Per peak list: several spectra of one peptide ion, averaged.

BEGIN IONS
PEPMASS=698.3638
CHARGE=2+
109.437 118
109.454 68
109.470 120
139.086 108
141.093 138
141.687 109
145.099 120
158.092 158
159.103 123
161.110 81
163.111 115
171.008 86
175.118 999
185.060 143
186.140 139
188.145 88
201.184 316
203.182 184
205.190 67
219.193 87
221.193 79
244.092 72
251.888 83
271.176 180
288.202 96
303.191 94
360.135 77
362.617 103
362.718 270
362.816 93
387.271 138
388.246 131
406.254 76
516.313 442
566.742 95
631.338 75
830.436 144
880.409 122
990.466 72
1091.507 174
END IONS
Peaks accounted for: y1 (175.118); y2 (288.202); y3 (387.271); y4 (516.313); y5 (631.338); y7 (830.436); y8 (990.466); b1 (406.254); b5 (880.409); y1-NH3 (158.092); y2-NH3 (271.176); b7-NH3 (1091.507); int. QD (244.092); int. C[Carbamidomethyl]AQ (360.135)
Peptide call: [iTRAQ8plex]-TC[Carbamidomethyl]AQDEVLR - 0.99
Modifications: an iTRAQ 8-plex tag on the N-terminus and carbamidomethylation on C2
Theoretical neutral mass: 1394.7131 Da
Residues the ladder does not order: A3-Q4

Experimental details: The sample was taken from Arabidopsis thaliana. For these spectra the fragmentation method was HCD.